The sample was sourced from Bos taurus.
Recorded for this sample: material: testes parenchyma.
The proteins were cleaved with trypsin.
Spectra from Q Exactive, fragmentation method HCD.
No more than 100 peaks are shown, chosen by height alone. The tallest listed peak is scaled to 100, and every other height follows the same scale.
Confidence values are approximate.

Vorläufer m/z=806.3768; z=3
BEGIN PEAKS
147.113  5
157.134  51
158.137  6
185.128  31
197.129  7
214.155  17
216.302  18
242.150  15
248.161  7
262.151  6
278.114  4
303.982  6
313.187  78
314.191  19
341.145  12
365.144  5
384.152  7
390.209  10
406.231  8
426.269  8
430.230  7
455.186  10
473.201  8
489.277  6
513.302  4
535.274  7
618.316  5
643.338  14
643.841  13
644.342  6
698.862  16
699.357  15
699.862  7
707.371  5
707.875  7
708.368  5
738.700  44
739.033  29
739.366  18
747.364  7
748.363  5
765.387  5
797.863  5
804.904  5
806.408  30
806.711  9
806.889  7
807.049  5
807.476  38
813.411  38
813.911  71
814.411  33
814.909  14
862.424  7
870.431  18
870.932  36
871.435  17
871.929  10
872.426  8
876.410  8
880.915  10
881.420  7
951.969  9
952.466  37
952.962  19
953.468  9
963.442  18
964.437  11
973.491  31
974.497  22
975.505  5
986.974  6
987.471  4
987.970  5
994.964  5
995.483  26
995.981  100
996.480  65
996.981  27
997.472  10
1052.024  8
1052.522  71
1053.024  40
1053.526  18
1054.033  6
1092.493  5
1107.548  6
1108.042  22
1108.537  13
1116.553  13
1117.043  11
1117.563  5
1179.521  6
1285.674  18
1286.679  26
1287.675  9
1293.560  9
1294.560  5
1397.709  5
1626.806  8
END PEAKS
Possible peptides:
  ASADGAPSPGTLVNSESEEEVQSR - 0.90
Modified residues: none; Bonds covered: 12 of 23; Protein: LRR binding FLII interacting protein 1 (LRRFIP1, A0A3Q1MHP5); Position in protein: 582-605; Species: Bos taurus; Stretches of unproven order: A1-A6, P7-S8, P9-V13, S23-R24
Peak assignments: y2 (262.151), b5-H2O (384.152), y3 (390.209), b6-H2O (455.186), b6 (473.201), y4 (489.277), y5 (618.316), y6 (747.364), y6 isotope (748.363), y7 (876.410), y16++ (880.915), y16++ isotope (881.420), y8 (963.442), y8 isotope (964.437), y9 (1092.493), y10 (1179.521), y11 (1293.560), y11 isotope (1294.560)